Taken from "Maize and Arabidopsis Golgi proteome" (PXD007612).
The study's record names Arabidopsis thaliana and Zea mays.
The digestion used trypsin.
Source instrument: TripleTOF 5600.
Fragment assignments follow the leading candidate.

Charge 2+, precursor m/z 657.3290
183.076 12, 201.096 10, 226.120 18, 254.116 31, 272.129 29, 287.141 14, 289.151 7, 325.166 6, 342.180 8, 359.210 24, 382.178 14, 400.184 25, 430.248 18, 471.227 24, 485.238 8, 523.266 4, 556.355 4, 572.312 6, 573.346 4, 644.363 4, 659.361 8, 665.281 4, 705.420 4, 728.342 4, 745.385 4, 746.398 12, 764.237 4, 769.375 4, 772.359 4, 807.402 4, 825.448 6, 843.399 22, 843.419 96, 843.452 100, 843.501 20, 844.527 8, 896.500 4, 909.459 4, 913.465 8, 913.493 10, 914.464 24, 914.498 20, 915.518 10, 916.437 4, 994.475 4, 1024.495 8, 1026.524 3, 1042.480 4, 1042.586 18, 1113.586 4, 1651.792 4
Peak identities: 359.210 y(3) +PSR | 430.248 y(4) +A | 572.312 y(6) +AA | 659.361 y(7) +S | 746.398 y(8) +S | 843.452 y(9) +P | 914.464 y(10) +A | 1113.586 y(12) +AQ | 201.096 b(2) +(ac)-AS | 272.129 b(3) +A | 400.184 b(4) +Q | 471.227 b(5) +A | 342.180 y(3)-NH3 | 825.448 y(9)-H2O | 183.076 b(2)-H2O | 254.116 b(3)-H2O | 382.178 b(4)-H2O | 287.141 internal-SAQ | 485.238 internal-PSSAAA
Peptide call: (ac)-ASAQAPSSAAAPSR (99%)
Modifications: acetylation on the N-terminus | Precursor error: +4.8 ppm | Explained intensity: 54% | Cleavages seen: 9 of 13 | Observed mass: 1312.643 Da | Order not shown by the fragments: A1-S2, P12-R14